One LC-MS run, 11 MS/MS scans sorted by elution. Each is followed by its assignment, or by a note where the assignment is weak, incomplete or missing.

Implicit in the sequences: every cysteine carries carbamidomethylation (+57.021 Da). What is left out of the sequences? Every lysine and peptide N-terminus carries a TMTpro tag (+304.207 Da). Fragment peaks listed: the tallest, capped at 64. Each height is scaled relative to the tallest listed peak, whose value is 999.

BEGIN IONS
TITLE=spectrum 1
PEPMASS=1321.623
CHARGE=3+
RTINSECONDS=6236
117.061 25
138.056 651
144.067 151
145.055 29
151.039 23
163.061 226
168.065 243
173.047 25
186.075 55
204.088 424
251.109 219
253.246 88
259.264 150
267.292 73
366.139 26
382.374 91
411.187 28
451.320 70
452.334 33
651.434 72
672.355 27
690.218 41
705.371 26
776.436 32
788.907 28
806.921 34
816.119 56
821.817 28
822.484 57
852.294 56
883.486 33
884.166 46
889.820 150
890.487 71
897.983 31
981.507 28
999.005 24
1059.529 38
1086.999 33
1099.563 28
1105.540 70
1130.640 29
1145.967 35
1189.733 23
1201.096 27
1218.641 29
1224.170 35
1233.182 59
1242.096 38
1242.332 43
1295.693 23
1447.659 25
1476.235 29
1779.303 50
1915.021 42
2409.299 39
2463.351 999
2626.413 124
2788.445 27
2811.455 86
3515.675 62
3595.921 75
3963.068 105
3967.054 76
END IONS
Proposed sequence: NLQVYN[+1702.5813]ATSNSLTVK
Chance of being right: 90%
Monoisotopic mass: 3961.8533 Da | Intensity explained: 48%
Marked peaks: Y1 2463.351, ox HexNAc fragment 138.056, ox HexNAc 204.088, ox HexNAc-2H2O 168.065, ox HexNAc fragment 144.067, y3 651.434, y1 451.320, ox HexNAc-H2O 186.075, Y0(2+) 1130.640, ox HexHexNAc 366.139, b9 1295.693

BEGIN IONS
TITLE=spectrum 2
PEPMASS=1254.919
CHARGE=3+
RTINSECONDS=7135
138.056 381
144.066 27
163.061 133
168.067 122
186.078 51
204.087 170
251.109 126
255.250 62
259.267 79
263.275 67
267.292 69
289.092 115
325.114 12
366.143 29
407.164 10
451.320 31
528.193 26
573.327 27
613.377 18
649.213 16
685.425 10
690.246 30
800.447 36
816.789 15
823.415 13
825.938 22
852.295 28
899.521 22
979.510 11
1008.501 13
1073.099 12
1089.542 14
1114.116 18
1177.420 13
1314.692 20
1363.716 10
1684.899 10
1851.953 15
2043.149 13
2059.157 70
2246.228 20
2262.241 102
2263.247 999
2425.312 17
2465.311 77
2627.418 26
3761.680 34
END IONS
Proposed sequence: AGPN[+1702.5813]GTLFVVDAYK
Chance of being right: 90%
Monoisotopic mass: 3761.7413 Da | Intensity explained: 61%
Marked peaks: Y1 2263.247, ox HexNAc fragment 138.056, ox HexNAc 204.087, ox HexNAc-2H2O 168.067, ox HexNAc-H2O 186.078, y4 800.447, y1 451.320, ox HexHexNAc 366.143, y7(2+) 573.327, ox HexNAc fragment 144.066, ox Hex2HexNAc 528.193, y5 899.521, Y3(2+) 1314.692, y13 1684.899, y3 685.425

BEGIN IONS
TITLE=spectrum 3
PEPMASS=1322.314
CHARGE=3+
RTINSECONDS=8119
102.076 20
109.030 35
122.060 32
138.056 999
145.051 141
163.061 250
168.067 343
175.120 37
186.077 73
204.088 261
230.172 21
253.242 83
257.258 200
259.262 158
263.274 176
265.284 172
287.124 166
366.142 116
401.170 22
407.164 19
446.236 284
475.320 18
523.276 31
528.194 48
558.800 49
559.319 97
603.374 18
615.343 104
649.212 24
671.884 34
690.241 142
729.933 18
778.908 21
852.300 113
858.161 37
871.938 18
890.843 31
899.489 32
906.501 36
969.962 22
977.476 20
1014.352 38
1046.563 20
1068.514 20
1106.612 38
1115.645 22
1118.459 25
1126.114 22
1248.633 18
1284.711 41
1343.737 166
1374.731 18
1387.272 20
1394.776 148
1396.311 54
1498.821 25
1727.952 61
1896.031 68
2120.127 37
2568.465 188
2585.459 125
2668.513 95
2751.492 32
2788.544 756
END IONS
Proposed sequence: VAQQGGAEALLIAN[+1378.4757]SSVLLPSSR as its M+1 isotope
Chance of being right: 90%
Monoisotopic mass: 3962.9266 Da | Intensity explained: 53%
Marked peaks: ox HexNAc fragment 138.056, Y1 2788.544, ox HexNAc-2H2O 168.067, y4 446.236, ox HexNAc 204.088, Y1(2+) 1394.776, Y0 2585.459, ox HexHexNAc 366.142, y5 559.319, ox HexNAc-H2O 186.077, b17-H2O 1896.031, b15 1727.952, ox Hex2HexNAc 528.194, y1 175.120, b7-NH3 899.489, b2 475.320, b3 603.374

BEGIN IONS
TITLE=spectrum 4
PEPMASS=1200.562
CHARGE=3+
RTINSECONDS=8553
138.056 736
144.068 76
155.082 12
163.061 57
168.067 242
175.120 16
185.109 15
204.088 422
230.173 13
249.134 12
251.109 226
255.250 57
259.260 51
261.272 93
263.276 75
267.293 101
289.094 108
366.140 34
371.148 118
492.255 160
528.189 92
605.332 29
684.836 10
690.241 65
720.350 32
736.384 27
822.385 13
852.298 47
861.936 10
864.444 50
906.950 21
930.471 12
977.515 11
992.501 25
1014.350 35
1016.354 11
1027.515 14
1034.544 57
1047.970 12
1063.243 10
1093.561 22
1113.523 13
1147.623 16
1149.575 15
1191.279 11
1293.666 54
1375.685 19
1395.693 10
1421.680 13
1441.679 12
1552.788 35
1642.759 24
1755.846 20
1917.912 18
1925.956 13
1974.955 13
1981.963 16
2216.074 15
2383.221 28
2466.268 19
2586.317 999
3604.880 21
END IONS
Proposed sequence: AMN[+1216.4229]TSQVEALGIQMLPGYR
Chance of being right: 90%
Monoisotopic mass: 3598.6589 Da | Intensity explained: 67%
Marked peaks: Y1 2586.317, ox HexNAc fragment 138.056, ox HexNAc 204.088, ox HexNAc-2H2O 168.067, y4 492.255, ox Hex2HexNAc 528.189, ox HexNAc fragment 144.068, y9 1034.544, Y1(2+) 1293.666, y7 864.444, ox HexHexNAc 366.140, y5 605.332, Y0 2383.221, y6 736.384, y1 175.120, y10 1147.623, y17-NH3(2+) 930.471, int(PG) 155.082, y8 977.515

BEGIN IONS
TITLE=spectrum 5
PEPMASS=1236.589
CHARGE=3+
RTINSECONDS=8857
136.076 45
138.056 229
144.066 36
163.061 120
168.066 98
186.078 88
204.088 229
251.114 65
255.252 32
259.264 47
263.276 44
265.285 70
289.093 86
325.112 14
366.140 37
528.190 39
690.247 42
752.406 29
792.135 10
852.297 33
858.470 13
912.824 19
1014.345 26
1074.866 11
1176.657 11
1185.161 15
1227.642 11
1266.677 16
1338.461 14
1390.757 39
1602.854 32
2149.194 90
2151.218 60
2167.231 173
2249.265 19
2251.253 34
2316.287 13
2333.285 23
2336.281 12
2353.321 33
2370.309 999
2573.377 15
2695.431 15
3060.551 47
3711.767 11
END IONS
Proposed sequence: unknown

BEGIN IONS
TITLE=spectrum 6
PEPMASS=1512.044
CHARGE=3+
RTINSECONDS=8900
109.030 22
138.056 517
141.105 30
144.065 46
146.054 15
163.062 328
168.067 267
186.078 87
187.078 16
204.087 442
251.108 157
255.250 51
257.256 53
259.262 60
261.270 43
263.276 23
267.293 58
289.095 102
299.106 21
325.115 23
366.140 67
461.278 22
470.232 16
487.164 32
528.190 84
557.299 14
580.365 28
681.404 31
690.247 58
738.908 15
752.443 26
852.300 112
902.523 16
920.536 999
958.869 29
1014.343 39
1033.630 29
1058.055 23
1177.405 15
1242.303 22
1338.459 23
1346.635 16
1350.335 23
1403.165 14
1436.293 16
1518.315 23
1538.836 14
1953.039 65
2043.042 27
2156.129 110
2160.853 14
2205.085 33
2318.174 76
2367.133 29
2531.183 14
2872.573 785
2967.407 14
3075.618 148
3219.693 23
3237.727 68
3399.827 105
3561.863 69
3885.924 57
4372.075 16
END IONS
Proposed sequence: QAYSILN[+1864.6342]VSENLIPAATEK
Chance of being right: 90%
Monoisotopic mass: 4533.1274 Da | Intensity explained: 66%
Marked peaks: y6 920.536, Y1 2872.573, ox HexNAc fragment 138.056, ox HexNAc 204.087, ox HexNAc-2H2O 168.067, Y2 3075.618, Y4 3399.827, ox HexNAc-H2O 186.078, ox Hex2HexNAc 528.190, Y5 3561.863, Y3 3237.727, ox HexHexNAc 366.140, ox HexNAc fragment 144.065, y3 681.404, y7 1033.630, y2 580.365, y4 752.443, y6-H2O 902.523, y11(2+) 738.908

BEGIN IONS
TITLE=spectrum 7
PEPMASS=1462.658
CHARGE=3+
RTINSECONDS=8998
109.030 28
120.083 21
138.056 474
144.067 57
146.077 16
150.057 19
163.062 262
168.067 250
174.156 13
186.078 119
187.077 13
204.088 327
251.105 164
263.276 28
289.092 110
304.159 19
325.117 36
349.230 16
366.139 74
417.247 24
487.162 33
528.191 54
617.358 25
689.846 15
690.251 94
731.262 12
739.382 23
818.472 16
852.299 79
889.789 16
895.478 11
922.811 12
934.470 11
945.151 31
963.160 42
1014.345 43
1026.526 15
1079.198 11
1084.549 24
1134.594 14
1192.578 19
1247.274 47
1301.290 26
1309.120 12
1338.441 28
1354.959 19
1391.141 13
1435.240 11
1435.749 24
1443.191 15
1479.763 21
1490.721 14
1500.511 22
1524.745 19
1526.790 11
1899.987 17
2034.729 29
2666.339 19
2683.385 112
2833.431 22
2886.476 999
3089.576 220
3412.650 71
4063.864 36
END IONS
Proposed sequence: unknown

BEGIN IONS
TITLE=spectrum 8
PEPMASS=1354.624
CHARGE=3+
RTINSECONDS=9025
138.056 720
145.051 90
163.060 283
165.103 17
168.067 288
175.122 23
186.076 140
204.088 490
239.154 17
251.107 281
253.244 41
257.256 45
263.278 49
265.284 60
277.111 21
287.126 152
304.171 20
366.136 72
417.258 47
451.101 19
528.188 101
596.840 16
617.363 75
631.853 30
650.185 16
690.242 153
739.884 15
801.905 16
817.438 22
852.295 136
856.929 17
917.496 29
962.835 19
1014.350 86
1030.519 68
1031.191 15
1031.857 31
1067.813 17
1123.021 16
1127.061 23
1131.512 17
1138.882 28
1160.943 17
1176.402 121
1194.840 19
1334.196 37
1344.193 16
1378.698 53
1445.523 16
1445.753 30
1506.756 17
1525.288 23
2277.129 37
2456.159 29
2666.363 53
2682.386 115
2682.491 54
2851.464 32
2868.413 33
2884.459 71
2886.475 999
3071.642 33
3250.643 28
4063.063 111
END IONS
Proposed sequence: DLNGNVFQDAVFN[+1378.4757]QTVTVIER
Chance of being right: 90%
Monoisotopic mass: 4060.8695 Da | Intensity explained: 54%
Marked peaks: Y1 2886.475, ox HexNAc fragment 138.056, ox HexNAc 204.088, ox HexNAc-2H2O 168.067, ox HexNAc-H2O 186.076, ox Hex2HexNAc 528.188, y5 617.363, ox HexHexNAc 366.136, Y2(3+) 1030.519, b10 1378.698, b6 917.496, y1 175.122, Y1(3+) 962.835, y14-NH3(2+) 801.905

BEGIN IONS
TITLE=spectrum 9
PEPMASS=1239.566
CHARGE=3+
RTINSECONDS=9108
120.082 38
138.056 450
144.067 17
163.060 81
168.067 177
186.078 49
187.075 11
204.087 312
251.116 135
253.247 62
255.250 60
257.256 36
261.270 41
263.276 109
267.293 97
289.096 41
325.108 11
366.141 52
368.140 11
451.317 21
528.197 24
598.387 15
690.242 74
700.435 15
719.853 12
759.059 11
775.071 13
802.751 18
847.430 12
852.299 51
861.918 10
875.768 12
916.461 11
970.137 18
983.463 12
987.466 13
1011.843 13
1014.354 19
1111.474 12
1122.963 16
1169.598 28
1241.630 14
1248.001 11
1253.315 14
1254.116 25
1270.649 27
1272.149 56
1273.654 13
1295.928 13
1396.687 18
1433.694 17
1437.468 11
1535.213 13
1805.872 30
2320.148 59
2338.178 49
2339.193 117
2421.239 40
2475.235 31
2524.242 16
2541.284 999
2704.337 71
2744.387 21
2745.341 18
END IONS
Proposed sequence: no confident match

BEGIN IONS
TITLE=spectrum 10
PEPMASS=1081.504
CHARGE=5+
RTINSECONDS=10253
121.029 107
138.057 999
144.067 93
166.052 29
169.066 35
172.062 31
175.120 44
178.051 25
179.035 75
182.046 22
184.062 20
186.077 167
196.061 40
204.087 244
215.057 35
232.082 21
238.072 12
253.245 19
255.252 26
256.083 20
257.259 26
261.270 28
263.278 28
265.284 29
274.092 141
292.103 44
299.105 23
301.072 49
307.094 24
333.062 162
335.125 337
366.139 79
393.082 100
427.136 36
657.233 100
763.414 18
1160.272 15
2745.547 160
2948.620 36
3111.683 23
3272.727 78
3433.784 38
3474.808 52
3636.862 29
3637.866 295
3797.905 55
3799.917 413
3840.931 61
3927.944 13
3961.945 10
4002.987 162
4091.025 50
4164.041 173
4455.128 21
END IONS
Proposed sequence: no peptide assigned

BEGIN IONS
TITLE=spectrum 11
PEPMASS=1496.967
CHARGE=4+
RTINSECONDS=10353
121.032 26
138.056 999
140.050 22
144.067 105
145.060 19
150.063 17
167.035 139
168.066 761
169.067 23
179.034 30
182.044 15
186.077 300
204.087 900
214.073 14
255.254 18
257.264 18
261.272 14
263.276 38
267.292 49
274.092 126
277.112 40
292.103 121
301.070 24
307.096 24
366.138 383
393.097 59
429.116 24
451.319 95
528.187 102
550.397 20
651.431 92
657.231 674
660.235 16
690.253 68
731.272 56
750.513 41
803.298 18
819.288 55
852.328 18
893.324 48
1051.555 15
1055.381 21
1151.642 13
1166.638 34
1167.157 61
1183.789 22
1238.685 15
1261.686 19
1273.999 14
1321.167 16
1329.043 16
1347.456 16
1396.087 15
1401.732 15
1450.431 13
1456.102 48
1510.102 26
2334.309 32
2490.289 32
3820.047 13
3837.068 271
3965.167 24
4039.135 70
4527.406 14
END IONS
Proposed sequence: TLSIYNFSAPVLTLSQQEVSEGSQVTVK plus an N-glycan near 2351 Da; its composition is open
Chance of being right: 90%
Marked peaks: ox HexNAc fragment 138.056, ox HexNAc 204.087, ox HexNAc-2H2O 168.066, ox HexHexNAcNeuAc 657.231, ox HexHexNAc 366.138, ox HexNAc-H2O 186.077, Y1 3837.068, ox NeuAc-H2O 274.092, ox NeuAc 292.103, ox HexNAc fragment 144.067, ox Hex2HexNAc 528.187, y1 451.319, y3 651.431, y19(2+) 1167.157, y4 750.513, ox HexNAc-2H2O+i 169.067, y2 550.397, int(GS) 145.060, y9 1238.685, Y2+Fuc(3+) 1396.087, y8 1151.642

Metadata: Taxonomy: Cricetulus griseus. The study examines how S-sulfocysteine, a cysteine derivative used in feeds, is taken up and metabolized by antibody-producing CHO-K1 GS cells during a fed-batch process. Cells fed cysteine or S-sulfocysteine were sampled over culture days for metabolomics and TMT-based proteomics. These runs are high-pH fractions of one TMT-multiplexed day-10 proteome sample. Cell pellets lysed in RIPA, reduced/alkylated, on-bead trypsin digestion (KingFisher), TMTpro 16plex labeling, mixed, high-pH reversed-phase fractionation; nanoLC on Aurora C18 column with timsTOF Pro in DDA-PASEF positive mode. Experimental condition: run type: fraction series; strain: CHO-K1 GS; material: cells; extract: tryptic peptides, high pH reversed-phase fraction; fraction: fraction 3. enzyme=trypsin. MS instrument: timsTOF Pro.